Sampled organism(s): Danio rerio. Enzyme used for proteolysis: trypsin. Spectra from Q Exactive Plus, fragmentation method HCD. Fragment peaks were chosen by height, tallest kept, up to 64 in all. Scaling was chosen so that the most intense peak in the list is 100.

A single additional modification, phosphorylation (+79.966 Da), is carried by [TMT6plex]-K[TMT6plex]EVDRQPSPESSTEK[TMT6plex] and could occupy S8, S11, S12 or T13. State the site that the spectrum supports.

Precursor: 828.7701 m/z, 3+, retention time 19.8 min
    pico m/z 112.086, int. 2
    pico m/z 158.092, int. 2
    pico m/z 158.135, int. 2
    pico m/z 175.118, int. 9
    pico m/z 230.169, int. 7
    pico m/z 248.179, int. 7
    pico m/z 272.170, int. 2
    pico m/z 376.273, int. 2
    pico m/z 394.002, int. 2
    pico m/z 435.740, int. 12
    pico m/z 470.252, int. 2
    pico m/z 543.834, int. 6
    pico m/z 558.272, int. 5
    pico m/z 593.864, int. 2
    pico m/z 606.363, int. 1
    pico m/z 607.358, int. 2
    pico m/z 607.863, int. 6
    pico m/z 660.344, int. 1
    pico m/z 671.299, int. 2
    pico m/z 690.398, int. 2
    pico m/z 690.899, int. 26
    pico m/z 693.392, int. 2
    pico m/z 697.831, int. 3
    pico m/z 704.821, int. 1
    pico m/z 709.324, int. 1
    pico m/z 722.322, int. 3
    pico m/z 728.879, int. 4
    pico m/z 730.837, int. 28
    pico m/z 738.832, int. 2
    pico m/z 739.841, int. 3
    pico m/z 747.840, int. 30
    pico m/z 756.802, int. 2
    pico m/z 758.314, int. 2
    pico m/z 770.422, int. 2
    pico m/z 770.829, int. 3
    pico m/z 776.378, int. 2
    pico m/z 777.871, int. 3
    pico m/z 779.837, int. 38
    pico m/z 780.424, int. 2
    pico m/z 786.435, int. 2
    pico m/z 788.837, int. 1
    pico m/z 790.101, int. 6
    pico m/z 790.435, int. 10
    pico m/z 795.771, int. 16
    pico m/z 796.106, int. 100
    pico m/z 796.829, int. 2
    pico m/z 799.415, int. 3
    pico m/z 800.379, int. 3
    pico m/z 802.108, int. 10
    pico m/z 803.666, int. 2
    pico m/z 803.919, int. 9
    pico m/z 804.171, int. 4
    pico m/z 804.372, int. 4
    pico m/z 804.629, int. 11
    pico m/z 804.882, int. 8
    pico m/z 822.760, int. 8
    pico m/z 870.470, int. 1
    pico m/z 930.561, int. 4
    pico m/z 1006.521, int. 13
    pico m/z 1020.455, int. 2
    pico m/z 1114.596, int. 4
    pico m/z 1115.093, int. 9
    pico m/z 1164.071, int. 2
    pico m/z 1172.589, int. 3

Modified at S8: [TMT6plex]-K[TMT6plex]EVDRQPS[Phospho]PESSTEK[TMT6plex]. It is S8, and not S11, that fits y5 at 780.424 and y7 at 1006.521. Agreement with y4 at 693.392, y5 at 780.424 and y7 at 1006.521 is found for S8 but not for S12. y4 at 693.392, y5 at 780.424 and y7 at 1006.521 will fit S8 but will not fit T13.

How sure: very high
Peak identities: p-H3PO4+++ 796.106, b8-H3PO4++ 690.899, y7 1006.521, p-H2O+++ 822.760, intact tag 230.169, b5++ 543.834, b6++ 607.863, b4 930.561, y11-H3PO4++ 728.879, y9-H3PO4 1172.589, y11++ 777.871, y5 780.424, y1 376.273, y4 693.392, imm(R-NH3) 112.086, y3 606.363